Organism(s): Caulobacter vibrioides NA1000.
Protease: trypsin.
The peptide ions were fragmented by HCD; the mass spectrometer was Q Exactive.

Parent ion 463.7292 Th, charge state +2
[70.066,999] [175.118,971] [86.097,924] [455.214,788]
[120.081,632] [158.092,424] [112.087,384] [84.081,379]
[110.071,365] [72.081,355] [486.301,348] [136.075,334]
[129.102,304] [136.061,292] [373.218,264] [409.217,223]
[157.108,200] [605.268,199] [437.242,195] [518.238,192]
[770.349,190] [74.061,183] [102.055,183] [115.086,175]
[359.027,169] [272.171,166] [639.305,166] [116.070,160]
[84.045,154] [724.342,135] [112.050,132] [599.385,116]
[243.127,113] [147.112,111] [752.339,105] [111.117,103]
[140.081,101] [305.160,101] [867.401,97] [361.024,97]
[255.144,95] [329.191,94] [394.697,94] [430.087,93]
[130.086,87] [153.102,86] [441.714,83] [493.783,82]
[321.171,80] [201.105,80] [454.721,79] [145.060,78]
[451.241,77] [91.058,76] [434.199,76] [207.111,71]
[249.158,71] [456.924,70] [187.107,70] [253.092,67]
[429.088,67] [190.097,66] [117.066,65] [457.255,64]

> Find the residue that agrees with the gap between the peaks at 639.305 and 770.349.
The spacing of 131.044 matches methionine (M), whose residue mass is 131.040.

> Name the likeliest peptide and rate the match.
RMTESFR [0.99]

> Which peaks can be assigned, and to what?
  74.061 T immonium
  84.045 E-H2O immonium
  102.055 E immonium
  112.087 R-NH3 immonium
  120.081 F immonium
  157.108 y1-H2O
  158.092 y1-NH3
  175.118 y1
  305.160 y2-NH3
  409.217 y3
  454.721 prec-H2O++
  455.214 prec-NH3++
  518.238 b4
  605.268 b5
  639.305 y5
  724.342 a6
  752.339 b6
  770.349 y6

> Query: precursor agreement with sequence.
From the calculated m/z, 463.7293, an error of -0.1 ppm follows.

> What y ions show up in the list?
y1, y3, y5 and y6.